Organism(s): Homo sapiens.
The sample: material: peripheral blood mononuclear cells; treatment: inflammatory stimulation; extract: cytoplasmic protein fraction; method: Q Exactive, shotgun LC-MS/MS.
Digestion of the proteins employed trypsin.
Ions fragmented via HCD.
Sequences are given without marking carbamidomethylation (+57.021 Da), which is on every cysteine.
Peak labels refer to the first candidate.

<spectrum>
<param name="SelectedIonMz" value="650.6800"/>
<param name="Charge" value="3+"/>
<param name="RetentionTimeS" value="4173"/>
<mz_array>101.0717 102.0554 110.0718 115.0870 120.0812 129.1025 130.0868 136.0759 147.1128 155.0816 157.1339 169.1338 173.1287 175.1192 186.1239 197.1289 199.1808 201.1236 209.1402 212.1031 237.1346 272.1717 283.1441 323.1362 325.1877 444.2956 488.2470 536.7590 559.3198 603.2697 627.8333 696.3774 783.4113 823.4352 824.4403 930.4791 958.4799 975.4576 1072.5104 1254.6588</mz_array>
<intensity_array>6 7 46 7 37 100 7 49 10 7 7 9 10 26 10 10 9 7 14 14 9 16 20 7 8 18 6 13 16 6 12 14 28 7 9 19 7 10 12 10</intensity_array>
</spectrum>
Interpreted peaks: y1 (175.1192), y4 (444.2956), y5 (559.3198), y7 (783.4113), y8 (930.4791), b5 (696.3774), b10 (1254.6588), b10²⁺ (627.8333), a2 (283.1441), int. PN (212.1031), int. PNL (325.1877), immonium E (102.0554), immonium H (110.0718), immonium F (120.0812), immonium Y (136.0759)
Proposed sequence: YFKKEPNLFSHDAVVR
ID confidence: 0.90
Formula: C91H136N24O24
Monoisotopic mass: 1949.0159 Da
Precursor mass error: +1.1 ppm
Share of listed intensity explained: 50%
Cleavages seen: 7 of 15
Source protein: Proto-oncogene c-Rel (REL, Q04864)
Protein's organism: Homo sapiens